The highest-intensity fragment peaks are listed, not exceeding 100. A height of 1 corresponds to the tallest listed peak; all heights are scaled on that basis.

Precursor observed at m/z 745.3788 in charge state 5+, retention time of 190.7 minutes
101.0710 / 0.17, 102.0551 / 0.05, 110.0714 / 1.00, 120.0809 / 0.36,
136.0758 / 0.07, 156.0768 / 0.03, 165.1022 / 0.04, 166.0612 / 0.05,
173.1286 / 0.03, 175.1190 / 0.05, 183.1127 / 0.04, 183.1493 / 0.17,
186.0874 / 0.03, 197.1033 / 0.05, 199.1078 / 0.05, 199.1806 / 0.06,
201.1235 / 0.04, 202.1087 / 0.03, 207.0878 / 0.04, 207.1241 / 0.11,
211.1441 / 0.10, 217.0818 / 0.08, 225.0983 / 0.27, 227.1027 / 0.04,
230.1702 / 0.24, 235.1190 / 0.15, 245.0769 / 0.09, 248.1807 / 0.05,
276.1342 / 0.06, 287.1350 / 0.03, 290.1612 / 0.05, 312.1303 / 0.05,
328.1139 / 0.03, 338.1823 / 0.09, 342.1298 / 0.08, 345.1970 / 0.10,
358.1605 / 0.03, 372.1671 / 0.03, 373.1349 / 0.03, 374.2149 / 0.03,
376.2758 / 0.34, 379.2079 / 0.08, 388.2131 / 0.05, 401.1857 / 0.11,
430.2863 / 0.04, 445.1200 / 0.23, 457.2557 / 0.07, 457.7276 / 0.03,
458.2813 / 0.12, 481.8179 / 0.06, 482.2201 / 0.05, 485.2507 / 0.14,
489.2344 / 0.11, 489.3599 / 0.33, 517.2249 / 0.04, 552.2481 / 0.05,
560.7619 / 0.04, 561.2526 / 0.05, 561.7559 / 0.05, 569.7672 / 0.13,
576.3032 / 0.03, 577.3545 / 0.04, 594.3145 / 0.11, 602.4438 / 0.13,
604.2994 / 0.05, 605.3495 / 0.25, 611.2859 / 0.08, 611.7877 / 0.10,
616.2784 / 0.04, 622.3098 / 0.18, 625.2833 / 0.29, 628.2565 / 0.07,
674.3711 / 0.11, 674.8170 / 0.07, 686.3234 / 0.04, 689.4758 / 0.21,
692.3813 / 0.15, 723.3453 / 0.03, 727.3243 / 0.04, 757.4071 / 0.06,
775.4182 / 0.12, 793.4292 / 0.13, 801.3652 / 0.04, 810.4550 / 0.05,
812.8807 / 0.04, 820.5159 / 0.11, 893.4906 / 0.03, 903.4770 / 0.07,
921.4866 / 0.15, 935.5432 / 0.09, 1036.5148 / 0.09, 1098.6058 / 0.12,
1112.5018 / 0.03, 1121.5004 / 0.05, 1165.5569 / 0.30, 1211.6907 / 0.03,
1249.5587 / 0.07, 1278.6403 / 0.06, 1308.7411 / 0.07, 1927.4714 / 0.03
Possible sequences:
1) HSLFHPEDTGQVFQVSHSFPHPLYDMSLLK[TMT6plex] 0.99
PTMs: a TMT 6/10/11-plex tag on K30 | Elemental formula: C169[13C]4H253N42[15N]O47S | Theoretical neutral mass: 3721.8554 Da | Precursor mass error: +0.6 ppm | Share of listed intensity explained: 64% | Cleavages seen: 17 of 29 | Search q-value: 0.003 | Protein match: Prostate-specific antigen (KLK3, P07288) | Taxon: Homo sapiens
Peak annotations: 101.0710 imm Q | 102.0551 imm E | 110.0714 imm H | 120.0809 imm F | 136.0758 imm Y | 173.1286 int SL-CO | 183.1127 int SL-H2O | 183.1493 int PL-CO | 186.0874 int GQ | 197.1033 a2 | 199.1078 int PE-CO | 201.1235 int SL | 207.0878 b2-H2O | 207.1241 int HP-CO | 211.1441 int PL | 217.0818 int DT | 225.0983 b2 | 227.1027 int PE | 230.1702 whole tag | 235.1190 int HP | 245.0769 int ED | 276.1342 int FQ | 287.1350 int TGQ | 312.1303 int SHS | 338.1823 b3 | 342.1298 int PED | 372.1671 int HSF | 376.2758 y1 | 457.2557 a4 | 482.2201 b8^2+ | 485.2507 b4 | 489.2344 int PLYD | 489.3599 y2 | 552.2481 b10-H2O^2+ | 561.2526 b10^2+ | 561.7559 b10^2+ iso1 | 594.3145 a5 | 602.4438 y3 | 604.2994 b5-H2O | 616.2784 b11-H2O^2+ | 622.3098 b5 | 625.2833 b11^2+ | 628.2565 int PEDTGQ | 674.8170 b12^2+ | 689.4758 y4 | 723.3453 int PHPLYD | 820.5159 y5 | 935.5432 y6 | 1098.6058 y7 | 1121.5004 b10 | 1211.6907 y8 | 1249.5587 b11 | 1308.7411 y9

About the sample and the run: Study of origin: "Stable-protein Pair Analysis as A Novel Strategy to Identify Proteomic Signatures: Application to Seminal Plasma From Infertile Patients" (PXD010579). Biological source: Homo sapiens. Cell-free seminal plasma; reduction with TCEP, alkylation with IAA, acetone precipitation, trypsin digestion; TMT 10-plex labelling, C18 clean-up; nano-LC C18 320 min gradient on LTQ-Orbitrap Velos, positive mode, top-50 HCD MS2. Experimental condition: material: seminal plasma. Enzyme used for proteolysis: trypsin. Which instrument and fragmentation? LTQ Orbitrap Velos and HCD.